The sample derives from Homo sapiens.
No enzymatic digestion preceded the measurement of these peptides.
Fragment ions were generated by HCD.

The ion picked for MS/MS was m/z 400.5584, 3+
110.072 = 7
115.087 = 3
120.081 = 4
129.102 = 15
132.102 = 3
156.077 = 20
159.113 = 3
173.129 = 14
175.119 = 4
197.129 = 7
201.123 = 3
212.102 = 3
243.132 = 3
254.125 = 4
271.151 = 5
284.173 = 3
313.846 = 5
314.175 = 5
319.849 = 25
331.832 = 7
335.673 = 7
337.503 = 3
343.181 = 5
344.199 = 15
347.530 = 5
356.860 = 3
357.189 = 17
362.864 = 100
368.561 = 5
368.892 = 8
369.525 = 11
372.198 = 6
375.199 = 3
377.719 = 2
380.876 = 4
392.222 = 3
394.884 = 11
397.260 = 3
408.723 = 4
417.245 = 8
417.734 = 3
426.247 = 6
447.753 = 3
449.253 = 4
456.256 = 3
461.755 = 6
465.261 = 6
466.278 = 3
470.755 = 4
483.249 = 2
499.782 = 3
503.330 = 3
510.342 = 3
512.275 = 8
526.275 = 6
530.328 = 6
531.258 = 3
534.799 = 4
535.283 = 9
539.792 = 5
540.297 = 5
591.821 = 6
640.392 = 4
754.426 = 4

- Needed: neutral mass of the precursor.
  That works out to 1198.653 Da: (m/z − 1.00728) × 3.

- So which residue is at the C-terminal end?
  It is leucine or isoleucine (L/I).

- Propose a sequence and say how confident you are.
  * NRENRIREL: high

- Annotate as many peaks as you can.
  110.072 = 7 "n/a"
115.087 = 3 "n/a"
120.081 = 4 "n/a"
129.102 = 15 "n/a"
132.102 = 3 "y1"
156.077 = 20 "n/a"
159.113 = 3 "n/a"
173.129 = 14 "n/a"
175.119 = 4 "n/a"
197.129 = 7 "n/a"
201.123 = 3 "n/a"
212.102 = 3 "n/a"
243.132 = 3 "y2-H2O"
254.125 = 4 "b2-NH3"
271.151 = 5 "b2"
284.173 = 3 "n/a"
313.846 = 5 "n/a"
314.175 = 5 "n/a"
319.849 = 25 "n/a"
331.832 = 7 "n/a"
335.673 = 7 "b5^2"
337.503 = 3 "n/a"
343.181 = 5 "n/a"
344.199 = 15 "n/a"
347.530 = 5 "n/a"
356.860 = 3 "n/a"
357.189 = 17 "n/a"
362.864 = 100 "n/a"
368.561 = 5 "n/a"
368.892 = 8 "n/a"
369.525 = 11 "n/a"
372.198 = 6 "a3"
375.199 = 3 "n/a"
377.719 = 2 "n/a"
380.876 = 4 "n/a"
392.222 = 3 "n/a"
394.884 = 11 "parent-NH3^3"
397.260 = 3 "n/a"
408.723 = 4 "n/a"
417.245 = 8 "y3"
417.734 = 3 "n/a"
426.247 = 6 "n/a"
447.753 = 3 "n/a"
449.253 = 4 "n/a"
456.256 = 3 "y7-H2O^2"
461.755 = 6 "b7-NH3^2"
465.261 = 6 "y7^2"
466.278 = 3 "n/a"
470.755 = 4 "n/a"
483.249 = 2 "n/a"
499.782 = 3 "n/a"
503.330 = 3 "n/a"
510.342 = 3 "n/a"
512.275 = 8 "n/a"
526.275 = 6 "b8-NH3^2"
530.328 = 6 "y4"
531.258 = 3 "n/a"
534.799 = 4 "y8-NH3^2"
535.283 = 9 "n/a"
539.792 = 5 "n/a"
540.297 = 5 "n/a"
591.821 = 6 "n/a"
640.392 = 4 "n/a"
754.426 = 4 "n/a"

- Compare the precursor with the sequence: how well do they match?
  +0.3 ppm, based on a calculated m/z of 400.5583.

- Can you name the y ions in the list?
  y1, y3, y4 and y7.